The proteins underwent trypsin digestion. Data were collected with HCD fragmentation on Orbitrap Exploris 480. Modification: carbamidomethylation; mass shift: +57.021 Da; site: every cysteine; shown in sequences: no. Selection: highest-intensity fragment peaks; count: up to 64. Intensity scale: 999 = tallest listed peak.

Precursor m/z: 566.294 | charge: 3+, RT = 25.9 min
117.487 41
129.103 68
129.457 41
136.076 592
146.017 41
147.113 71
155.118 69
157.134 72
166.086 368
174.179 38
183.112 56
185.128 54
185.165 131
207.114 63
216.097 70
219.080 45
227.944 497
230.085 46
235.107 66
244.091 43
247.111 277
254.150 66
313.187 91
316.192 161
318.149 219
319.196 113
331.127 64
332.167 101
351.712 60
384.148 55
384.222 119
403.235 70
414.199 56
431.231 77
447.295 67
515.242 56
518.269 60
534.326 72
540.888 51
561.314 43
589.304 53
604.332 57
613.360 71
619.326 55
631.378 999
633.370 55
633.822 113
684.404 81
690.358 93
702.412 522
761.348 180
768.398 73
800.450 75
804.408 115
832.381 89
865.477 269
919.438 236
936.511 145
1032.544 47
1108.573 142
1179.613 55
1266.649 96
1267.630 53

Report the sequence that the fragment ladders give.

Precursor: m/z 566.294; charge: 3+; neutral mass: 1695.860 Da.

For the y series, read from the C-terminus and start from water plus a proton (19.018):
y1 147.113: +128.095 = K
y3 319.196: +172.083 = a mass that would fit A + T
y4 447.295: +128.099 = K
y5 534.326: +87.031 = S
y6 631.378: +97.052 = P
y7 702.412: +71.034 = A
y8 865.477: +163.065 = Y
y9 936.511: +71.034 = A
y11 1108.573: +172.062 = a mass that would fit D + G
y12 1179.613: +71.040 = A
y13 1266.649: +87.036 = S
Step from the final y ion to the whole peptide (MH+): 430.22 = an open gap

The b series goes from the N-terminus, and its starting value is a proton (1.007):
b2 247.111: +246.104 = a mass that would fit M(+15.99) + V
b3 318.149: +71.038 = A
b4 431.231: +113.082 = L/I
b5 518.269: +87.038 = S
b6 589.304: +71.035 = A
b8 761.348: +172.044 = a mass that would fit D + G
b9 832.381: +71.033 = A

So far the sequence reads (246.104 Da)ALSA(172.044 Da)AYAPSK(172.083 Da)K, with masses in place of the unread parts. Leu and Ile weigh the same, so both are written L.

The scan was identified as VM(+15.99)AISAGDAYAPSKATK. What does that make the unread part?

- VM(+15.99): calculated 246.104, observed 246.104
- GD: calculated 172.048, observed 172.044
- AT: calculated 172.085, observed 172.083
Its calculated mass is 1695.850 Da, and the precursor gives 1695.860.

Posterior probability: 0.99
Annotation:
147.113	y1
319.196	y3
447.295	y4
534.326	y5
631.378	y6
316.192	y6++
702.412	y7
351.712	y7++
865.477	y8
936.511	y9
1108.573	y11
1179.613	y12
1266.649	y13
633.822	y13++
690.358	y14++
247.111	b2
318.149	b3
431.231	b4
518.269	b5
589.304	b6
761.348	b8
832.381	b9
129.103	y1-H2O
613.360	y6-H2O
684.404	y7-H2O
183.112	b2-CH4SO
254.150	b3-CH4SO
403.235	a4
157.134	int. AI-CO
185.128	int. AI
207.114	int. AY-CO
216.097	int. SAG
219.080	int. M(+15.99)A
235.107	int. AY
244.091	int. AGD
313.187	int. PSK
331.127	int. SAGD
332.167	int. M(+15.99)AI
384.222	int. APSK
136.076	immonium Y